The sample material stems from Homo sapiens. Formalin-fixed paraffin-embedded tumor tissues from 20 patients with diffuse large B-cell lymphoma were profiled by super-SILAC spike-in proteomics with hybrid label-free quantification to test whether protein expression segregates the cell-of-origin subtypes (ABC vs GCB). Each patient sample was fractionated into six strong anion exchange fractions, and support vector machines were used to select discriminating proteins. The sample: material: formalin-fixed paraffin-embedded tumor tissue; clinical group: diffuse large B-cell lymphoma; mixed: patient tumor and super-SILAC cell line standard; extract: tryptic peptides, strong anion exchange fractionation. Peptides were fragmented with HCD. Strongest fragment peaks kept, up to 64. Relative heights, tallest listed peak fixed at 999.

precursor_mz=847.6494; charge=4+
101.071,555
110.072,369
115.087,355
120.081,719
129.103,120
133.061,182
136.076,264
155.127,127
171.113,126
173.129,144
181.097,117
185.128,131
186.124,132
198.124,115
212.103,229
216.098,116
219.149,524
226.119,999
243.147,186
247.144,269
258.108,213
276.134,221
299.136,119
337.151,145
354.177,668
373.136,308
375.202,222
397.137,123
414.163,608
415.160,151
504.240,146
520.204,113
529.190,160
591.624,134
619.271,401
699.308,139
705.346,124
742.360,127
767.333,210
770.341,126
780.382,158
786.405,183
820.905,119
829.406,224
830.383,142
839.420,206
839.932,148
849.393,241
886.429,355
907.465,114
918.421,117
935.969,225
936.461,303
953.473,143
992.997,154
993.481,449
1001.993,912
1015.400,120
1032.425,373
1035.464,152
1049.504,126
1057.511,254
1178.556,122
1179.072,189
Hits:
  VFQEDPNSDPQQPTFSLTAHLHQAHSQDVN | 0.90
PTMs: none
Formula: C146H215N43O51
Calculated monoisotopic mass: 3386.5552 Da
Intensity explained: 55%
Bond coverage: 13 of 29
Protein match: Probable cytosolic iron-sulfur protein assembly protein CIAO1 (CIAO1, O76071)
Protein positions: 278-307
Species: Homo sapiens
Precursor neutral mass: 3386.568 Da
Stretches of unproven order: V1-F2, P6-N7, S8-D9, P10-Q12, T14-F15, S16-L21, H22-Q23, H25-V29
Peaks accounted for: 101.071 (Imm-Q), 110.072 (Imm-H), 120.081 (Imm-F), 133.061 (y1), 219.149 (a2), 247.144 (b2), 299.136 (PNS internal), 354.177 (PQQ internal), 373.136 (QED internal), 375.202 (b3), 414.163 (DPNS internal), 504.240 (b4), 520.204 (FQED internal), 619.271 (b5), 699.308 (y6), 770.341 (y7), 820.905 (y15-NH3++), 829.406 (y15++), 830.383 (b7), 953.473 (y17++), 992.997 (y18-H2O++), 993.481 (y18-NH3++), 1001.993 (y18++), 1015.400 (b9-NH3), 1032.425 (b9), 1035.464 (y9), 1057.511 (y19-NH3++), 1178.556 (y21++)